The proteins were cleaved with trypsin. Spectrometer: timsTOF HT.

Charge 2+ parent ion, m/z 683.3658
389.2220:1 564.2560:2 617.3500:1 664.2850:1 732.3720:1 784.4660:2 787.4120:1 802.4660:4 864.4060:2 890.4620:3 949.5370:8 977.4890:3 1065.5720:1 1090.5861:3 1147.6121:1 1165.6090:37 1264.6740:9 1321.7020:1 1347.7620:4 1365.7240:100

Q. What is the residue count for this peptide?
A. 12 residues in total.

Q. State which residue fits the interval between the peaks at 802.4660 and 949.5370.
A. The peaks are 147.0710 apart, matching phenylalanine (F) with residue mass 147.0684.

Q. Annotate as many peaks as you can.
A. 564.2560 is b5, 617.3500 is y5, 784.4660 is y7-H2O, 802.4660 is y7, 864.4060 is b8, 949.5370 is y8, 977.4890 is b9, 1090.5861 is b10, 1147.6121 is y10-H2O, 1165.6090 is y10, 1264.6740 is y11, 1365.7240 is precursor

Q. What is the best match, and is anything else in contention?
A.
- TVTDFGKDLIEK, firm

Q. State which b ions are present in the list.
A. b5, b8, b9 and b10.

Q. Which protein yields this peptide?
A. Apolipoprotein A-II (APOA2, A0A4X1VK69), residues 40 to 51.

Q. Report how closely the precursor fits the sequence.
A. Taking 683.3666 as the calculated m/z, the error equals -1.2 ppm.

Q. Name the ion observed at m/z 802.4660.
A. m/z 802.4660 is y7: the last 7 residues (GKDLIEK), charge 1+.